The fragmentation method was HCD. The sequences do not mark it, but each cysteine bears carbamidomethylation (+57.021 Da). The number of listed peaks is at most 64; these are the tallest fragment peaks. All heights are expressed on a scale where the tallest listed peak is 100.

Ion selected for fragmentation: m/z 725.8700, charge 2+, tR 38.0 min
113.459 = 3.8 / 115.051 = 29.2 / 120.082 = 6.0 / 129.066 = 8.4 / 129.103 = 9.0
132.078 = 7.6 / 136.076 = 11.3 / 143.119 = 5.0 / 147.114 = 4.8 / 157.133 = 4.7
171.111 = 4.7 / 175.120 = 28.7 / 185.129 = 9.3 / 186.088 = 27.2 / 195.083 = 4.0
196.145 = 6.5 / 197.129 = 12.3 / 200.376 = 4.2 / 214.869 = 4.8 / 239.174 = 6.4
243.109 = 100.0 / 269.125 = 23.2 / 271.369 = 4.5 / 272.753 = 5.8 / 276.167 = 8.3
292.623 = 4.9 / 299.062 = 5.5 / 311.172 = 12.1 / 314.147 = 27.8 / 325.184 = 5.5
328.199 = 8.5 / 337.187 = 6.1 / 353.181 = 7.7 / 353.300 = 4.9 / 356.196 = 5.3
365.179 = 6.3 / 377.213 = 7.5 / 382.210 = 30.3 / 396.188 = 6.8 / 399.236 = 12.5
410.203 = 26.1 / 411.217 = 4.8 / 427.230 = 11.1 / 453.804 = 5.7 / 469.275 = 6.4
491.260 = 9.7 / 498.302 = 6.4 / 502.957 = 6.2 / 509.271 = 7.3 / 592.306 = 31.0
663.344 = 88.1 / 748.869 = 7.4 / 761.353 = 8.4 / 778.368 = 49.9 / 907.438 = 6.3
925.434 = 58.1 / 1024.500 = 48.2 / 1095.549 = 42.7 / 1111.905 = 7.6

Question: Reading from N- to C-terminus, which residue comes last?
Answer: Arginine, R.

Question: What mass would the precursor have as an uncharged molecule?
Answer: From (m/z − 1.00728) × 2 we get 1449.725 Da.

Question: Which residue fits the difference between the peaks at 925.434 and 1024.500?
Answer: The two peaks differ by 99.066; this matches valine (V), residue mass 99.068.

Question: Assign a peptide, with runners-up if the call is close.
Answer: GGQIAVFDATNTTR 0.99

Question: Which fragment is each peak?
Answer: {"b2": 115.051, "Imm-F": 120.082, "internal-AV-CO": 143.119, "internal-IA-CO": 157.133, "internal-AV": 171.111, "y1": 175.120, "internal-IA": 185.129, "internal-GQ": 186.088, "b3": 243.109, "y2": 276.167, "a4": 328.199, "b4": 356.196, "y3": 377.213, "a5": 399.236, "b5-NH3": 410.203, "b5": 427.230, "y4": 491.260, "b6-NH3": 509.271, "y5": 592.306, "y6": 663.344, "y7-NH3": 761.353, "y7": 778.368, "y8-H2O": 907.438, "y8": 925.434, "y9": 1024.500, "y10": 1095.549}